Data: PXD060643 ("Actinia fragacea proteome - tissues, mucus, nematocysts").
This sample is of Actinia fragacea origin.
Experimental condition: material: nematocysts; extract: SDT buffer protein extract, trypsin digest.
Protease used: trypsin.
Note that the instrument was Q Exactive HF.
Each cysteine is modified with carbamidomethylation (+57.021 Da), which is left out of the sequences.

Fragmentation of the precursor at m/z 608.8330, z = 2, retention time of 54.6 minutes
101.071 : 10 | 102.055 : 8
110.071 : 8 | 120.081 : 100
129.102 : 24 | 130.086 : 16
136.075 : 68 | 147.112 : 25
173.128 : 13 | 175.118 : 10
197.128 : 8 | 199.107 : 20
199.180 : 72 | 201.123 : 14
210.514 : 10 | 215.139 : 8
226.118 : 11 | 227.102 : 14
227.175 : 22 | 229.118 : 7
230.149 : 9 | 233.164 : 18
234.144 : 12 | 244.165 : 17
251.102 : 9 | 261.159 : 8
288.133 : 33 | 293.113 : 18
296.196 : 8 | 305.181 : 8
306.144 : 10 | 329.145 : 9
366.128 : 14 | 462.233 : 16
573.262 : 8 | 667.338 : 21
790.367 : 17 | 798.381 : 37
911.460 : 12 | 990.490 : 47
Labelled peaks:
  101.071 imm Q
  102.055 imm E
  129.102 y1-H2O
  130.086 y1-NH3
  147.112 y1
  199.180 a2
  227.175 b2
  296.196 b3-H2O
  329.145 internal-AEQ
  462.233 y3
  573.262 y4-NH3
  790.367 y6
  990.490 y8
Peptide: LISLAEQWEK
Chance of being right: 90%
Formula: C56H89N13O17; Calculated mass: 1215.6499 Da; Intensity explained: 35%; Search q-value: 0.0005; Source protein: Coiled-coil domain-containing protein 22 homolog (LOC116292606, A0A6P8HHD1)
Further peaks fit a co-eluting peptide: GTFLMSQFASK [z=2] - y2 234.144, y3 305.181, b3 306.144, y6 667.338, y7 798.381, y8 911.460